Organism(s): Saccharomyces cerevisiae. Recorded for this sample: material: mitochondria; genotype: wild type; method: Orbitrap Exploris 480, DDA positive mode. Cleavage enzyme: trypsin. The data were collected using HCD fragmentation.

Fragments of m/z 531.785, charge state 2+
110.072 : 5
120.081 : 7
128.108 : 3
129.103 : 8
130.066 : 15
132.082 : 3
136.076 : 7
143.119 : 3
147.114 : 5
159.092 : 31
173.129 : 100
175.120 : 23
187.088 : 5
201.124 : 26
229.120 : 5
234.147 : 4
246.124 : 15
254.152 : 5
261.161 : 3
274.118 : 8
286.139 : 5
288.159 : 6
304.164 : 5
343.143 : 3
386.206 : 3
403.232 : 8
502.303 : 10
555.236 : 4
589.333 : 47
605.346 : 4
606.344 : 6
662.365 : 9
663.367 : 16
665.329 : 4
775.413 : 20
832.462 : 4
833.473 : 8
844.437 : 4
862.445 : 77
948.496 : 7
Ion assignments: 175.12 = y(1), 403.23 = y(3), 502.30 = y(4), 589.33 = y(5), 775.41 = y(6), 862.45 = y(7), 201.12 = b(2), 288.16 = b(3), 386.21 = y(3)-NH3, 844.44 = y(7)-H2O, 173.13 = a(2), 229.12 = internal-ID, 246.12 = internal-SW-CO, 274.12 = internal-SW, 159.09 = W immonium
Match: SISWSVIDR (confidence 0.99)
Modifications: none
Molecular formula: C47H75N13O15
Monoisotopic mass: 1061.5506 Da
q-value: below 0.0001
Protein match: Ferrochelatase, mitochondrial (HEM15, P16622)
Protein positions: 190-198
Neutral mass: 1061.555 Da